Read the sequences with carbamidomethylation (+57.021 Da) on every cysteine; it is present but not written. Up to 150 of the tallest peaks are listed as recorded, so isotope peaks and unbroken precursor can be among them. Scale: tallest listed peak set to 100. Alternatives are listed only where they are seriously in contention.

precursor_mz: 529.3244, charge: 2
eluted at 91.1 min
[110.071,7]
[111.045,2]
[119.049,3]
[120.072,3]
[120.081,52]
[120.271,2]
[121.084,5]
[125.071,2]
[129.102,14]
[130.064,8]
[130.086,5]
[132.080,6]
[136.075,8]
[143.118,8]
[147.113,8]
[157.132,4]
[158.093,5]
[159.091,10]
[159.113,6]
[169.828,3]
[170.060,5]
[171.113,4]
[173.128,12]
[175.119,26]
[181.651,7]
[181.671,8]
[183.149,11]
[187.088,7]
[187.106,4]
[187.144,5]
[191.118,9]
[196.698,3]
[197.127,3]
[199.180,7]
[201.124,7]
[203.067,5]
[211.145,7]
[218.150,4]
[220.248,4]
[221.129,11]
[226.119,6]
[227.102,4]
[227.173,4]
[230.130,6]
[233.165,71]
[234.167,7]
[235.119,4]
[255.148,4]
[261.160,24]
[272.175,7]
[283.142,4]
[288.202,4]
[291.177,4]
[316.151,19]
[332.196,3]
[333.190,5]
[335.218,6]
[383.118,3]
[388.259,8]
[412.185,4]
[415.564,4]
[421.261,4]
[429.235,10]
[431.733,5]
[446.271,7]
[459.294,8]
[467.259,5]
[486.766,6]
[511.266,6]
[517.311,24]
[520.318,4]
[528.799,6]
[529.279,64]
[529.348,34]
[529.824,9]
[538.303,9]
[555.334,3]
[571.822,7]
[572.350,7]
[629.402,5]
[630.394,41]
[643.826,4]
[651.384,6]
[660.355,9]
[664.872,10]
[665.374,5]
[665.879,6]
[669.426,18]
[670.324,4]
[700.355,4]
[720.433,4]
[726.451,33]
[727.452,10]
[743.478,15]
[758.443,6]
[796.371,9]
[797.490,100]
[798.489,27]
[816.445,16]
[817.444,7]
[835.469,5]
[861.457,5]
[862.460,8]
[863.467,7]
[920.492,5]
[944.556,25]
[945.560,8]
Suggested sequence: IFAGPLAGALK
Posterior probability: 98%
PTMs: none
Formula: C51H84N12O12
Calculated mass: 1056.6332 Da
Explained intensity: 39%
Cleavages seen: 7 of 10
Assignments: 797.49 -> y9, 233.17 -> a2, 120.08 -> immonium F, 726.45 -> y8, 798.49 -> y9+i, 944.56 -> y10, 261.16 -> b2, 669.43 -> y7, 129.10 -> y1-H2O, 727.45 -> y8+i, 945.56 -> y10+i, 388.26 -> y4, 459.29 -> y5, 147.11 -> y1, 234.17 -> a2+i, 226.12 -> internal AGP, 335.22 -> y7^2, 130.09 -> y1-NH3, 121.08 -> immonium F+i, 520.32 -> precursor-H2O^2, 332.20 -> b3

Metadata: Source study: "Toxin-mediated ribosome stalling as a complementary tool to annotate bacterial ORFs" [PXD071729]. The sample under study is from Mycobacterium tuberculosis H37Rv. Proteins were cut into peptides with trypsin. Mass spectrometer: Orbitrap Eclipse.